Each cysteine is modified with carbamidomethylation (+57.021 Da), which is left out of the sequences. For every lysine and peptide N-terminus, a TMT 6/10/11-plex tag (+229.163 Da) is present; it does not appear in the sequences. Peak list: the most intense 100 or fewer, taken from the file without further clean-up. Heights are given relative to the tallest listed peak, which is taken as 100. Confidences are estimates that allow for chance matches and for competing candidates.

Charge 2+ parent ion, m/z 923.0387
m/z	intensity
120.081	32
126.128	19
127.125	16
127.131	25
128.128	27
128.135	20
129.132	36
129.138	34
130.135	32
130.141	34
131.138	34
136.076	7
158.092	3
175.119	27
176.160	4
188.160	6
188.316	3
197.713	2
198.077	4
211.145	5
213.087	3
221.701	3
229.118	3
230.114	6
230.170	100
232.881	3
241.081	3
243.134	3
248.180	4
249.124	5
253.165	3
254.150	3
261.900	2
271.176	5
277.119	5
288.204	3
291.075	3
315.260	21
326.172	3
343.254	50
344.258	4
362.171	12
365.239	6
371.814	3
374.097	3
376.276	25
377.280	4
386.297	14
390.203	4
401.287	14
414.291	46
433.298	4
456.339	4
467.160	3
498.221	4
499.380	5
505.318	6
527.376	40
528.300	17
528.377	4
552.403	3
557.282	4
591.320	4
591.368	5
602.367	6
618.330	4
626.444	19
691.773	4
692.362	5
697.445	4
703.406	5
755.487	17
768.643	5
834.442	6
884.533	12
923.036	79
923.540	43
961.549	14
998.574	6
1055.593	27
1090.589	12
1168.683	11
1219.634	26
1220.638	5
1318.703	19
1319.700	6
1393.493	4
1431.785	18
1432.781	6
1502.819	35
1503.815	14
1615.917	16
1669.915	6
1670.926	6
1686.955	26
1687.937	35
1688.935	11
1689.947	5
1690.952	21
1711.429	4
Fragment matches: 175.12 is y1 +R | 288.20 is y2 +L | 401.29 is y3 +L | 961.55 is y8 | 1090.59 is y9 +E | 1219.63 is y10 +E | 1318.70 is y11 +V | 1431.79 is y12 +L | 1502.82 is y13 +A | 343.25 is b1 +L | 414.29 is b2 +A | 527.38 is b3 +L | 626.44 is b4 +V | 755.49 is b5 +E | 884.53 is b6 +E | 998.57 is b7 +N | 1055.59 is b8 +G | 1168.68 is b9 +I | 158.09 is y1-17 | 271.18 is y2-17 | 315.26 is a1 | 386.30 is a2 | 499.38 is a3 | 923.04 is parent(2+) | 229.12 is int(VE) | 243.13 is int(EL) | 249.12 is int(FE-28) | 277.12 is int(FE) | 390.20 is int(IFE) | 120.08 is Imm-F | 230.17 is intact tag | 126.13 is reporter | 127.13 is reporter | 127.13 is reporter | 128.13 is reporter | 128.14 is reporter | 129.13 is reporter | 129.14 is reporter | 130.14 is reporter | 130.14 is reporter | 131.14 is reporter | 344.26 is b1 iso1 | 528.38 is b3 iso1 | 923.54 is parent(2+) iso1 | 1220.64 is y10 iso1 | 1319.70 is y11 iso1 | 1432.78 is y12 iso1 | 1503.82 is y13 iso1
Putative peptide: LALVEENGIFELLR (prob. 0.99)
Modifications: only the fixed ones
Chemical formula: C82[13C]4H142N19[15N]O24
Theoretical neutral mass: 1844.0610 Da
Taxon: Homo sapiens
Precursor neutral mass: 1844.063 Da
Order not shown by the fragments: F10-E11

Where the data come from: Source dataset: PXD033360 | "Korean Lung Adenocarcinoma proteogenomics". Sample: Homo sapiens. Cryo-pulverized tissue lysed in 8 M urea, reduced, alkylated, LysC/trypsin digested, TMT 10-plex labelled, high-pH reversed-phase fractionated (24 fractions), nanoLC C18 50 cm, 180 min gradient, Q Exactive DDA HCD. Proteins were digested with trypsin. Instrument: Q Exactive; fragmentation: HCD.